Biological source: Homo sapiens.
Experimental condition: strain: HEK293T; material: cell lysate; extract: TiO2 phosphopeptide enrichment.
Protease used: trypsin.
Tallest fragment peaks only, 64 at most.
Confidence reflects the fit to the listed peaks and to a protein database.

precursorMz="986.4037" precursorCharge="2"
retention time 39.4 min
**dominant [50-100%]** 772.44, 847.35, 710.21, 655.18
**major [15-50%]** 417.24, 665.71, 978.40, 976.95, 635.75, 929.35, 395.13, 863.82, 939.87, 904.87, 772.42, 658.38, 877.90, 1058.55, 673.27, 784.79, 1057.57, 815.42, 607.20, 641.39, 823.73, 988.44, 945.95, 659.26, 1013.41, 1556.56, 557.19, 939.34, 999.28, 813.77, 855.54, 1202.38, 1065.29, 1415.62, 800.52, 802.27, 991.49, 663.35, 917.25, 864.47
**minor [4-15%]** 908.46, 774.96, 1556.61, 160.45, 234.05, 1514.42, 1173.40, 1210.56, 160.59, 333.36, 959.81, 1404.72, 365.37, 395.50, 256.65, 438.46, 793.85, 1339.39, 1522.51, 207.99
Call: YDDYDY[+79.9663]GEVNQLLER
ID confidence: 95%
Mods: phosphorylation on Y6
Elemental formula: C83H119N20O34P
Error: -0.3 ppm
Matched intensity: 22%
Bonds covered: 7 of 14
Observed mass: 1970.793 Da
Order not shown by the fragments: D3-Y4, D5-Y6, G7-V9, Q11-L12, L13-R15
Fragment assignments: 417.24 = y3+, 557.19 = b4+, 658.38 = y5+, 772.44 = y6+, 847.35 = y13++, 904.87 = y14++, 1057.57 = y9+, 1415.62 = y11+